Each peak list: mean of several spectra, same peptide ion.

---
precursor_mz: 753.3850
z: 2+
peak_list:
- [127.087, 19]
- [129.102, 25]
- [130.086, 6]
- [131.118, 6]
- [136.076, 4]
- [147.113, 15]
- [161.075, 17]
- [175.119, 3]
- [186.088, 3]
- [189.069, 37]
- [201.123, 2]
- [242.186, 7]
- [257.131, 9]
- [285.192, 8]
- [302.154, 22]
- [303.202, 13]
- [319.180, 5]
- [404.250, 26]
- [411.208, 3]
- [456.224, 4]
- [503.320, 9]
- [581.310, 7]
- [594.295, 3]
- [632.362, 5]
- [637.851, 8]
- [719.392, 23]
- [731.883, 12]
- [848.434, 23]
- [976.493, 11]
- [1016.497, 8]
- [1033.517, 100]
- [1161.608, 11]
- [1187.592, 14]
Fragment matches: 129.102 y1-H2O; 130.086 y1-NH3; 147.113 y1; 186.088 int. GQ; 201.123 int. VT; 242.186 int. LK; 285.192 y3-H2O; 303.202 y3; 404.250 y4; 456.224 b4-NH3; 503.320 y5; 581.310 y11^2+; 632.362 y6; 637.851 y12^2+; 719.392 y7; 848.434 y8; 976.493 y9; 1016.497 y10-NH3; 1033.517 y10; 1161.608 y11
Rank 1: [+43.0058]-GMLKGQESEVTGVK
Probability correct: 95%
Runners-up: GMLK[+43.0058]GQESEVTGVK 5%
Same sequence; the site is what is uncertain.
Molecular formula: C62H108N18O23S; Share of listed intensity explained: 67%; Stretches of unproven order: G1-M2, G12-V13

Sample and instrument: Sample organism: Escherichia coli. MS2 fragmentation method: HCD.